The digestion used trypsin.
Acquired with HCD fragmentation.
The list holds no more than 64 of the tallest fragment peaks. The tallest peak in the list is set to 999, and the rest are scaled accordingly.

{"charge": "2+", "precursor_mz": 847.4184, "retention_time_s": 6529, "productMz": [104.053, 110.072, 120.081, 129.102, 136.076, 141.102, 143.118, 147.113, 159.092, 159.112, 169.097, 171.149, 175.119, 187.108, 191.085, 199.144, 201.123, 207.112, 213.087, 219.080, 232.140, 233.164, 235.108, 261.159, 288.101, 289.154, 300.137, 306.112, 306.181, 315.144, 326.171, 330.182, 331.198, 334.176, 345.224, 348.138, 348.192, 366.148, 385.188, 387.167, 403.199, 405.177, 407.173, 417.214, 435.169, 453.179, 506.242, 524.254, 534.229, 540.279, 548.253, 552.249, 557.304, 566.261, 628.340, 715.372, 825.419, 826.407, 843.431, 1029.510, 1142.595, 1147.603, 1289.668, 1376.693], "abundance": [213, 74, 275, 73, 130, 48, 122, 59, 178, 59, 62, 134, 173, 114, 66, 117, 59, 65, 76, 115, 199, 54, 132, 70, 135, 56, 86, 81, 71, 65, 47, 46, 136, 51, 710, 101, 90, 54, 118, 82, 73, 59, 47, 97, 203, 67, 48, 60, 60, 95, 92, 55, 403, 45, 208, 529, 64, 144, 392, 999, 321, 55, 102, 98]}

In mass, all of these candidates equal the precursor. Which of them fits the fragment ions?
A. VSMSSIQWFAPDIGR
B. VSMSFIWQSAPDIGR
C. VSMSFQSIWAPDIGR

The answer is B. How many b and y ions match? 9 for A, 14 for B and 11 for C.

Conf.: 0.99
Explained peaks: 104.053 [M immonium] | 120.081 [F immonium] | 159.092 [W immonium] | 159.112 [a2] | 169.097 [b2-H2O] | 175.119 [y1] | 187.108 [b2] | 191.085 [internal SM-CO] | 207.112 [internal SF-CO] | 213.087 [internal PD] | 219.080 [internal SM] | 232.140 [y2] | 233.164 [internal FI-CO] | 235.108 [internal SF] | 261.159 [internal FI] | 288.101 [internal SMS-H2O] | 300.137 [b3-H2O] | 306.112 [internal SMS] | 315.144 [internal WQ] | 326.171 [internal PDI] | 330.182 [internal SFI-H2O] | 345.224 [y3] | 348.138 [internal MSF-H2O] | 348.192 [internal SFI] | 366.148 [internal MSF] | 387.167 [b4-H2O] | 405.177 [b4] | 453.179 [internal SMSF] | 524.254 [a5] | 540.279 [y5-NH3] | 552.249 [b5] | 557.304 [y5] | 628.340 [y6] | 715.372 [y7] | 825.419 [y8-H2O] | 826.407 [y8-NH3] | 843.431 [y8] | 1029.510 [y9] | 1142.595 [y10] | 1289.668 [y11] | 1376.693 [y12]